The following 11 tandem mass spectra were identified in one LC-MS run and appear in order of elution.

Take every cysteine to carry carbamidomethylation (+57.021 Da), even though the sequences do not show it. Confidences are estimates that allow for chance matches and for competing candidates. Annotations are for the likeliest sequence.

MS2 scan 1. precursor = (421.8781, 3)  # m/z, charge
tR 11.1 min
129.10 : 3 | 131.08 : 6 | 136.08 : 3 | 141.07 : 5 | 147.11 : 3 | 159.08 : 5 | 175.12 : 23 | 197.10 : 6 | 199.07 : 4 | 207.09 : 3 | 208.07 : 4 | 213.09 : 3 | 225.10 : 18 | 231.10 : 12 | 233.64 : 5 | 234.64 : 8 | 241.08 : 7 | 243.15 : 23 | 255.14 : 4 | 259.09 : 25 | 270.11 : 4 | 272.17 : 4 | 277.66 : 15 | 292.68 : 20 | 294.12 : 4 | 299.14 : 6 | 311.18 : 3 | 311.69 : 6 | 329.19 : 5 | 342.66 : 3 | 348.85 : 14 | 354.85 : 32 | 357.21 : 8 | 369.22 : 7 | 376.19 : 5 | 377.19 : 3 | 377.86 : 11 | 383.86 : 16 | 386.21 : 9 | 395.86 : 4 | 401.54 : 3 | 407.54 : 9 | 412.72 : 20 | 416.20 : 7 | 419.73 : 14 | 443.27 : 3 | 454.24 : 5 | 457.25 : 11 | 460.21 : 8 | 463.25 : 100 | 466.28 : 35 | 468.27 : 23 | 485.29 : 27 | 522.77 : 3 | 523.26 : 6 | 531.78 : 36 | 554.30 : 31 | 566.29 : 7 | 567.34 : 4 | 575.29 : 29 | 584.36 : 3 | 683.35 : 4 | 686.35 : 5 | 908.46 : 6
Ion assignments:
mz,ion
175.12,y1
233.64,y4²⁺
255.14,y2-NH3
272.17,y2
311.69,y5²⁺
354.85,y9³⁺
369.22,y3
383.86,y10³⁺
416.20,p-NH3³⁺
419.73,y7²⁺
454.24,y8-H2O²⁺
460.21,internal SSER
463.25,y8²⁺
466.28,y4
522.77,y9-H2O²⁺
523.26,y9-NH3²⁺
531.78,y9²⁺
566.29,y10-H2O²⁺
575.29,y10²⁺
908.46,y8-NH3
Assignment: [Carbamyl]-ASHSSERPPPR
Reliability: 99%
Competing matches: none found

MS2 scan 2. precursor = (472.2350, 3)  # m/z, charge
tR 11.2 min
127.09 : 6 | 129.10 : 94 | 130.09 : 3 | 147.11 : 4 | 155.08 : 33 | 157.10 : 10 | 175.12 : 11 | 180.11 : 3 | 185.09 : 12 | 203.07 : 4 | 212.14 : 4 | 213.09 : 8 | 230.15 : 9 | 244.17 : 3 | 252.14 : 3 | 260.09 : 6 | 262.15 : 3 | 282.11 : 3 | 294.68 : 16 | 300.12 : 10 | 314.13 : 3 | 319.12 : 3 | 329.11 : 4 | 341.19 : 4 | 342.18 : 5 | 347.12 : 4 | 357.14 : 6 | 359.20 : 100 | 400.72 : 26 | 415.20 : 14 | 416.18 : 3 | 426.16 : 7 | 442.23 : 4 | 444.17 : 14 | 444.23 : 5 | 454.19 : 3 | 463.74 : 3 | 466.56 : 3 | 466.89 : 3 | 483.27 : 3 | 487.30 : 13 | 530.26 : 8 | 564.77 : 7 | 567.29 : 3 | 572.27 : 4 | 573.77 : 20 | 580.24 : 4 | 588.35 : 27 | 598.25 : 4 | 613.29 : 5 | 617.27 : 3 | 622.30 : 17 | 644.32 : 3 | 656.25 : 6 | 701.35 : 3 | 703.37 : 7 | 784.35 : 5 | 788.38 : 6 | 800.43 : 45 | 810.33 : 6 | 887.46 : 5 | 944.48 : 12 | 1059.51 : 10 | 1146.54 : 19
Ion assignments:
mz,ion
157.10,internal PS-CO
175.12,y1
180.11,y3²⁺
185.09,internal PS
203.07,internal SD
212.14,internal TK-H2O
213.09,internal PD
230.15,internal TK
252.14,b2-NH3
260.09,internal SDG
262.15,y2
282.11,internal PSD-H2O
294.68,y5²⁺
300.12,internal PSD
314.13,internal PDT
341.19,y3-H2O
342.18,y3-NH3
347.12,internal SDGS
357.14,internal PSDG
359.20,y3
400.72,y7²⁺
415.20,y12³⁺
442.23,internal PDTK
444.17,internal PSDGS
444.23,y8²⁺
454.19,b4-NH3
463.74,y9-H2O²⁺
466.56,p-NH3³⁺
466.89,p-NH3³⁺ M+1
487.30,y4
530.26,y10²⁺
564.77,y11-H2O²⁺
573.77,y11²⁺
588.35,y5
598.25,b6-NH3
613.29,y12-H2O²⁺
622.30,y12²⁺
703.37,y6
800.43,y7
810.33,b8-NH3
887.46,y8
944.48,y9
1059.51,y10
1146.54,y11
Assignment: [Carbamyl]-KPSDGSPDTKPSR
Reliability: 99%
Competing matches: none found

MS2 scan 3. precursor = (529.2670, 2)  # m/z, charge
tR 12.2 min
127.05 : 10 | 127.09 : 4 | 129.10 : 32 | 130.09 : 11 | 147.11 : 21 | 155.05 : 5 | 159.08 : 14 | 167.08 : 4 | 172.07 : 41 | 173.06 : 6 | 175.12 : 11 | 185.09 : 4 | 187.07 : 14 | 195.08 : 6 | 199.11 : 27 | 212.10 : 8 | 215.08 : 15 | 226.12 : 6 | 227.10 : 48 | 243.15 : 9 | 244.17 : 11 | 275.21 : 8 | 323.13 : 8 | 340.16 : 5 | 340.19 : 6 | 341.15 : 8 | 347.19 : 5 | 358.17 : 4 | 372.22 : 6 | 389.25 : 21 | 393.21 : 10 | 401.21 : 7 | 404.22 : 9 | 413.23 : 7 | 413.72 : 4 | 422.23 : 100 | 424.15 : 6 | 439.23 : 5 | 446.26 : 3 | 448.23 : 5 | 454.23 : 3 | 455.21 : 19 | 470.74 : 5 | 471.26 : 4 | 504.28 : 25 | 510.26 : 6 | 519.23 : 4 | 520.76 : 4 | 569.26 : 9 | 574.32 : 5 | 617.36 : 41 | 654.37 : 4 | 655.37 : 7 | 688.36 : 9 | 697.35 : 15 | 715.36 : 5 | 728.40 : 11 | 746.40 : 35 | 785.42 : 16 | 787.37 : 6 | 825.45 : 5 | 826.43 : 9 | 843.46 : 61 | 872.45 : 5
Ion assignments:
mz,ion
129.10,y1-H2O
130.09,y1-NH3
147.11,y1
199.11,internal PE-CO
212.10,internal NP
215.08,b2
227.10,internal PE
243.15,internal NK
275.21,y2
323.13,internal NPE-H2O
340.19,internal PEI
341.15,internal NPE
358.17,internal DNK
372.22,y3-NH3
389.25,y3
413.23,y7-H2O²⁺
413.72,y7-NH3²⁺
422.23,y7²⁺
424.15,b4-NH3
454.23,internal NPEI
455.21,internal PEID
470.74,y8-NH3²⁺
471.26,internal IDNK
504.28,y4
520.76,p-NH3²⁺
569.26,internal PEIDN
617.36,y5
697.35,internal PEIDNK
728.40,y6-H2O
746.40,y6
825.45,y7-H2O
826.43,y7-NH3
843.46,y7
Assignment: [Carbamyl]-GNPEIDNKK
Reliability: 99%
Competing matches: none found

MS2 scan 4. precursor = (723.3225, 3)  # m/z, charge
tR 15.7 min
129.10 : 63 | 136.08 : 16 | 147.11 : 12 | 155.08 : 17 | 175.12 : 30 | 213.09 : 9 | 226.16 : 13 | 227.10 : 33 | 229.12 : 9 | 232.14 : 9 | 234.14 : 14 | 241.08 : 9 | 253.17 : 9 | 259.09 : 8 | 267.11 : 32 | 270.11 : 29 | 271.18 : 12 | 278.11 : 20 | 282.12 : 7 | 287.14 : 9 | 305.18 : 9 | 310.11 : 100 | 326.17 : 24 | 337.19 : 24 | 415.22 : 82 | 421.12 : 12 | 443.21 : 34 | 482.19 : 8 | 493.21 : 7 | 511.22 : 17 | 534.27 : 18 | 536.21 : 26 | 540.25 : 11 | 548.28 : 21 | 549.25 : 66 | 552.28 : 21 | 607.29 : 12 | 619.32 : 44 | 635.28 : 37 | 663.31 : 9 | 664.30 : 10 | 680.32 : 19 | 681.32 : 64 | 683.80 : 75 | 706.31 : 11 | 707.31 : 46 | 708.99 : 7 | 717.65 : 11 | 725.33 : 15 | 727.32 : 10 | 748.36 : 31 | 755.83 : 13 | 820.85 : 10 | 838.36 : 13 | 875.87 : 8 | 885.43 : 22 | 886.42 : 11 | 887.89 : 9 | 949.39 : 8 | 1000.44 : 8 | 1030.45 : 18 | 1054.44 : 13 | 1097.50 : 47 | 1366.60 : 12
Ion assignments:
mz,ion
175.12,y1
232.14,y2
253.17,b2-H2O
270.11,internal PGD
271.18,b2
287.14,internal TQG
443.21,y8²⁺
482.19,internal PGDPD
540.25,y10-H2O²⁺
548.28,y5
549.25,y10²⁺
619.32,y6
635.28,y12²⁺
683.80,y13²⁺
717.65,p-NH3³⁺
727.32,y14²⁺
748.36,y7
755.83,y15²⁺
875.87,y17-H2O²⁺
949.39,y18²⁺
1000.44,y9
1054.44,b10-NH3
1097.50,y10
1366.60,y13
Assignment: [Carbamyl]-KVEEEGSPGDPDHEASTQGR
Reliability: 99%
Competing matches: none found

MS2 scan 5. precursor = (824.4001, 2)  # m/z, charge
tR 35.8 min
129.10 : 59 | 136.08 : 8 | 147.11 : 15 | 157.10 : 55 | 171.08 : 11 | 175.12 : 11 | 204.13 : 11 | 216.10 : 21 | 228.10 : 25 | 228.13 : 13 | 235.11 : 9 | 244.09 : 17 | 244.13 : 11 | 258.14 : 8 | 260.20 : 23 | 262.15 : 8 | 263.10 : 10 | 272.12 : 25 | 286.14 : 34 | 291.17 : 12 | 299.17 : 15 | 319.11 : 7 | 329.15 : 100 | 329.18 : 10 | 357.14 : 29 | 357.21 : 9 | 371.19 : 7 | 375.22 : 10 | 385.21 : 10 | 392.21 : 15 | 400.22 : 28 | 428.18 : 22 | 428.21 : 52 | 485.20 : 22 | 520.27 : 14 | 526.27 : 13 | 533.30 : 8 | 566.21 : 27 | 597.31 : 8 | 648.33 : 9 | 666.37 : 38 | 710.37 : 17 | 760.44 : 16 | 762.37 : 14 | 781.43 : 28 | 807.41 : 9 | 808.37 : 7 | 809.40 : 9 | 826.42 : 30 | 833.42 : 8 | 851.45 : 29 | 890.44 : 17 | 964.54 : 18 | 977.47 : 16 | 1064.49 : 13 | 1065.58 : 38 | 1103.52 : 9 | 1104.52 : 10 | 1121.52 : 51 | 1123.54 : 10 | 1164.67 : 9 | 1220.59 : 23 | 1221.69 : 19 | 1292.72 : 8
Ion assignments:
mz,ion
129.10,a1
147.11,y1
157.10,b1
204.13,y2
216.10,internal SGA
244.13,internal VGS
272.12,internal GDV
291.17,y3
329.15,b3
371.19,internal GDVV
392.21,y4
400.22,a4
428.21,b4
520.27,y5
648.33,y6
762.37,y7
833.42,y8
890.44,y9
977.47,y10
1064.49,y11
1121.52,y12
1220.59,y13
Assignment: [Carbamyl]-IGDVVGSSGANQQTSGK
Reliability: 99%
Competing matches: none found

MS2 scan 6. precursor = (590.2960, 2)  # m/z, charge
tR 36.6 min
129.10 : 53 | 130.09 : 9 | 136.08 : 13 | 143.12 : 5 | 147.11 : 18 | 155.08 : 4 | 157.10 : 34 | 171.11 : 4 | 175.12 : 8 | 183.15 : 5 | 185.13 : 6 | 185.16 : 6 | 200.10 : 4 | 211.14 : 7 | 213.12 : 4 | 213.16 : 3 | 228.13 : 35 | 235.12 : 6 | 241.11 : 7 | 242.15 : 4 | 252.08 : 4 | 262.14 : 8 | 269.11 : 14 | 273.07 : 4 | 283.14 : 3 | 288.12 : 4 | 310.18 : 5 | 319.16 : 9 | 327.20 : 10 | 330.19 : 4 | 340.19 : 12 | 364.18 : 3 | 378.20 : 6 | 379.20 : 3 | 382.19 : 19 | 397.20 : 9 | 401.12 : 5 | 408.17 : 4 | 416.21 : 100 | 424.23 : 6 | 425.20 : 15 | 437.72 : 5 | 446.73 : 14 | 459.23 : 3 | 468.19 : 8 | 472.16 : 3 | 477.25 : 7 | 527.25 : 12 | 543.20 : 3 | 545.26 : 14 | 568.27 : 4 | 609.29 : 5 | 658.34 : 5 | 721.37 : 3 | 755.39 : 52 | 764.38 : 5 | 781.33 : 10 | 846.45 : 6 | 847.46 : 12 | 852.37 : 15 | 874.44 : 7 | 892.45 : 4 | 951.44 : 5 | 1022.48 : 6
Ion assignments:
mz,ion
129.10,a1
130.09,y1-NH3
147.11,y1
155.08,internal PG
157.10,b1
183.15,internal PI-CO
211.14,internal PI
235.12,internal HP
241.11,internal MH-CO
262.14,y2
269.11,internal MH
319.16,y3
340.19,internal PIE
378.20,y7²⁺
397.20,a3
416.21,y4
425.20,b3
437.72,y8-H2O²⁺
446.73,y8²⁺
477.25,internal HPIE
527.25,y5-H2O
545.26,y5
609.29,internal PIEPGD
658.34,y6
755.39,y7
764.38,b6
874.44,y8-H2O
892.45,y8
Assignment: [Carbamyl]-LMHPIEPGDK
Reliability: 99%
Competing matches: none found

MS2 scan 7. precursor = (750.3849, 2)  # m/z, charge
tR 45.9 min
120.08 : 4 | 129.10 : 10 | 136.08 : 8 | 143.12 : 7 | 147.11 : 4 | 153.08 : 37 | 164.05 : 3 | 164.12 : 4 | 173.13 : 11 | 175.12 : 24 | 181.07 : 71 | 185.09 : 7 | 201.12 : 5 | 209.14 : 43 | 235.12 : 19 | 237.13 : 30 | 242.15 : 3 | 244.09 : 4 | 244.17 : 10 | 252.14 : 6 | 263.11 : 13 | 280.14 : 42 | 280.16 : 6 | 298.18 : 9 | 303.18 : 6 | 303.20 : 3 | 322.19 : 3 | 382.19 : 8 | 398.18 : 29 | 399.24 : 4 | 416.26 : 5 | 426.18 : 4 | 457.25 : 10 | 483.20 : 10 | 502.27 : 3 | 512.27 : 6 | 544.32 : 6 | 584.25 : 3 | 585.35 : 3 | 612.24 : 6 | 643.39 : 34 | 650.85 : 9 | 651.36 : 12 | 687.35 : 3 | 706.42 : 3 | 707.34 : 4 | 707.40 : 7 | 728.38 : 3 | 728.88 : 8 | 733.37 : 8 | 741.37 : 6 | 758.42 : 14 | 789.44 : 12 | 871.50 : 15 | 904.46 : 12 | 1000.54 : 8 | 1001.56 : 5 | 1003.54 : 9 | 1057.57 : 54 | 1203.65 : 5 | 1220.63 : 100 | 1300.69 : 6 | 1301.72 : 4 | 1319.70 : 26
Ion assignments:
mz,ion
136.08,Y immonium
153.08,a1
175.12,y1
181.07,b1
242.15,internal QI
252.14,a2
280.14,b2
303.18,y2
399.24,y3-NH3
416.26,y3
544.32,y4
643.39,y5
758.42,y6
871.50,y7
1000.54,y8
1057.57,y9
1220.63,y10
1319.70,y11
Assignment: [Carbamyl]-HVYGELDVQIQR
Reliability: 99%
Competing matches: none found

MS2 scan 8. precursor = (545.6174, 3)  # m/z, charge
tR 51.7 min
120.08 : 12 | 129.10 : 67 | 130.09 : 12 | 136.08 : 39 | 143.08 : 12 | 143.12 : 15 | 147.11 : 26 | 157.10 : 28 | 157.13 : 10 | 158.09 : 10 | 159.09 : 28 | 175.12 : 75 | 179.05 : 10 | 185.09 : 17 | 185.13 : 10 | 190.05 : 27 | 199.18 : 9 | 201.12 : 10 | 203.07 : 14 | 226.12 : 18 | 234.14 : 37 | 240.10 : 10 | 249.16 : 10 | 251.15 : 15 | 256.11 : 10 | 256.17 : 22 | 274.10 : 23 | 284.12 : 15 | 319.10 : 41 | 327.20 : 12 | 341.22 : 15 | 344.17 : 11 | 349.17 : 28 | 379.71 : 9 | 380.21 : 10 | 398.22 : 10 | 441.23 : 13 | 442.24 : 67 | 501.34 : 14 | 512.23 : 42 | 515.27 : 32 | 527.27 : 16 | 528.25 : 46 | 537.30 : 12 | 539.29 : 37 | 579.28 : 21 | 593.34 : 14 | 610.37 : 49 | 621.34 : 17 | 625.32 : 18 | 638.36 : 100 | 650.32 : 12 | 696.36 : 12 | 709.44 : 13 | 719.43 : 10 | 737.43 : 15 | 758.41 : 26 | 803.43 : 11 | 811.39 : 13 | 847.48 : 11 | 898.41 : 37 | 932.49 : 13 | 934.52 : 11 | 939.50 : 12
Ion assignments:
mz,ion
129.10,y1-H2O
130.09,y1-NH3
136.08,Y immonium
147.11,y1
234.14,y2
274.10,internal SDA
349.17,y3
442.24,b3
512.23,y4
539.29,b4
610.37,a5
621.34,b5-NH3
625.32,y5
638.36,b5
696.36,y6
709.44,a6
719.43,b6-H2O
737.43,b6
898.41,y8
Assignment: [Carbamyl]-RLEPVVSDAIYDSK
Reliability: 99%
Competing matches: none found

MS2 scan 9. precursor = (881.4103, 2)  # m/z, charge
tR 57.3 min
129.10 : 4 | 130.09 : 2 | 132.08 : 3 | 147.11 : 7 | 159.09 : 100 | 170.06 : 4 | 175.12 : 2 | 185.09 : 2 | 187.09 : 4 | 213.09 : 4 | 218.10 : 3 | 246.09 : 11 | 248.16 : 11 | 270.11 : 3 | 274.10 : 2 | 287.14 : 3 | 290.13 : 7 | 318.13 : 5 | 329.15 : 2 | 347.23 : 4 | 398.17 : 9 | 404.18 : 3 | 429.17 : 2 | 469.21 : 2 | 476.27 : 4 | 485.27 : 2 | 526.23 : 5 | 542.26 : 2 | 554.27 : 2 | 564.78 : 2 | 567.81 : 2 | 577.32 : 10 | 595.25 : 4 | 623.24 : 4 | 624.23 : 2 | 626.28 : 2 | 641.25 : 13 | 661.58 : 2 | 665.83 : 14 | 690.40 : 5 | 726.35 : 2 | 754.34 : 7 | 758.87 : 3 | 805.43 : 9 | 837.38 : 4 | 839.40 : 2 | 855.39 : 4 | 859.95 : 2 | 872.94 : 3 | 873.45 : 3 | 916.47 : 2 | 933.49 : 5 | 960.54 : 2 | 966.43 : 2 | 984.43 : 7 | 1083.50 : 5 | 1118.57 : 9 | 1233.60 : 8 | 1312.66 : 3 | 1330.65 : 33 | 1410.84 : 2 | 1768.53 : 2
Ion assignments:
mz,ion
129.10,y1-H2O
130.09,y1-NH3
147.11,y1
159.09,W immonium
185.09,internal PD-CO
213.09,internal PD
218.10,a2
246.09,b2
248.16,y2
270.11,internal PDG
290.13,internal MW-CO
318.13,internal MW
347.23,y3
398.17,internal PDGQ
404.18,a3
429.17,internal DGQQ
476.27,y4
526.23,internal PDGQQ
577.32,y5
641.25,internal PDGQQD
665.83,y12²⁺
690.40,y6
758.87,y13²⁺
805.43,y7
916.47,y8-NH3
933.49,y8
1118.57,y10
1233.60,y11
1330.65,y12
Assignment: [Carbamyl]-AMWPDGQQDITEVTK
Reliability: 99%
Competing matches: none found

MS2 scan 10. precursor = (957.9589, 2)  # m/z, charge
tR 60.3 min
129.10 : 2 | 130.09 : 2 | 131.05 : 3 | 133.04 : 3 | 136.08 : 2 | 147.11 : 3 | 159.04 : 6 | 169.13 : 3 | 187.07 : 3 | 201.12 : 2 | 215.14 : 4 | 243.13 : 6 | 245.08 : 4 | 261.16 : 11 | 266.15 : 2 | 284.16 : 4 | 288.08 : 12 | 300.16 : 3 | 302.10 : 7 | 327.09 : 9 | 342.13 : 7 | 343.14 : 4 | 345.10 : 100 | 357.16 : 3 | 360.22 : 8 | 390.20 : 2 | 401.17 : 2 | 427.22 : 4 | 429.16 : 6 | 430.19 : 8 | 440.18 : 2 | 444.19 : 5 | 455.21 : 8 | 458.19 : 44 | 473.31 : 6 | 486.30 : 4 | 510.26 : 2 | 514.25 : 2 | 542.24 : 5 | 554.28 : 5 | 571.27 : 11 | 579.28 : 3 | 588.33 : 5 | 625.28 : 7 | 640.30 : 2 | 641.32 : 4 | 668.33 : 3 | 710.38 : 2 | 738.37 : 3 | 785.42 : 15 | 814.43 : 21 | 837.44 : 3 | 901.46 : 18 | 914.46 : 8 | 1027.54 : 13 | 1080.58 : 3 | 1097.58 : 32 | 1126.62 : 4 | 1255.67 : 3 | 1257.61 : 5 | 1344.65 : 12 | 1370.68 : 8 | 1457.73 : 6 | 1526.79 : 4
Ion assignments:
mz,ion
129.10,y1-H2O
130.09,y1-NH3
131.05,a1
133.04,C(cam) immonium
147.11,y1
159.04,b1
187.07,internal EG
201.12,internal LS
245.08,internal ED
261.16,y2
266.15,internal PVS-H2O
284.16,internal PVS
288.08,b2
300.16,internal EGL
327.09,b3-H2O
342.13,internal PED
345.10,b3
357.16,internal CPV
360.22,y3
429.16,internal SPED
430.19,a4
440.18,b4-H2O
444.19,internal SCPV
455.21,internal PEDI
458.19,b4
473.31,y4
510.26,internal PVSPE
554.28,internal PEDIV
571.27,b5
588.33,y5
625.28,internal PVSPED
640.30,b6-H2O
814.43,y7
901.46,y8
1097.58,y10
1257.61,y11
1344.65,y12
1457.73,y13
Assignment: [Carbamyl]-DEGLLSCPVSPEDIVNK
Reliability: 99%
Competing matches: none found

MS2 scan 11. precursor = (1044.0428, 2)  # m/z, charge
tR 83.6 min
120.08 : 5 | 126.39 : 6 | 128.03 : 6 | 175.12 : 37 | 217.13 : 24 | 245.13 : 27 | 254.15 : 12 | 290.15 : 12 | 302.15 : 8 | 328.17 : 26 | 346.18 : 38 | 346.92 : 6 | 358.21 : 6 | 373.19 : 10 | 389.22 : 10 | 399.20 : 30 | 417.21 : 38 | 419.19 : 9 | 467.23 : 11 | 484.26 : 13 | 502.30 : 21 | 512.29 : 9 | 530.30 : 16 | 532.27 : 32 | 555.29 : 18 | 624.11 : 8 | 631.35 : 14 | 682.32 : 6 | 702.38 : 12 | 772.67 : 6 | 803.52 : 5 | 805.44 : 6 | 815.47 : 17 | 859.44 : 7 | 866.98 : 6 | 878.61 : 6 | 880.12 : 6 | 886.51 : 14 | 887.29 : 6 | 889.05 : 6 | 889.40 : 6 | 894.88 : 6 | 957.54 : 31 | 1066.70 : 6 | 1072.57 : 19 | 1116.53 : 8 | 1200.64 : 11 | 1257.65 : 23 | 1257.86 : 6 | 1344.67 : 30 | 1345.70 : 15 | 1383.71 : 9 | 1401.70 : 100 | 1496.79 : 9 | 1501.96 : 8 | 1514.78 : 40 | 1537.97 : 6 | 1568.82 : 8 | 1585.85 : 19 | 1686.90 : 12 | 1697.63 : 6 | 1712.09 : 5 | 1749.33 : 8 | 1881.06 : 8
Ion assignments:
mz,ion
120.08,F immonium
175.12,y1
217.13,internal PF-CO
245.13,internal PF
254.15,b2
290.15,y2
328.17,internal PFT-H2O
346.18,internal PFT
417.21,internal PFTA
419.19,y3
484.26,b4-H2O
530.30,internal PFTAL
532.27,y4
555.29,b5-H2O
631.35,y5
702.38,y6
815.47,y7
886.51,y8
957.54,y9
1072.57,y10
1200.64,y11
1257.65,y12
1344.67,y13
1383.71,y14-H2O
1401.70,y14
1496.79,y15-H2O
1514.78,y15
1568.82,y16-NH3
1585.85,y16
1686.90,y17
Assignment: [Carbamyl]-LPFTALGSGQDAALAVLEDR
Reliability: 99%
Competing matches: none found

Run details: This one is from Homo sapiens. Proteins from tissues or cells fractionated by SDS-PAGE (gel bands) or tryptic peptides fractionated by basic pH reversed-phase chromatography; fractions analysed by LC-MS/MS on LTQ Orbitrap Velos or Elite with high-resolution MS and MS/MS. Experimental condition: clinical group: histologically normal; time: adult; material: monocytes; extract: basic reversed-phase peptide fractionation; method: basic reversed-phase fractionation, LTQ Orbitrap Elite; fraction: 16. Protein cleavage by trypsin. Ion dissociation was performed by HCD.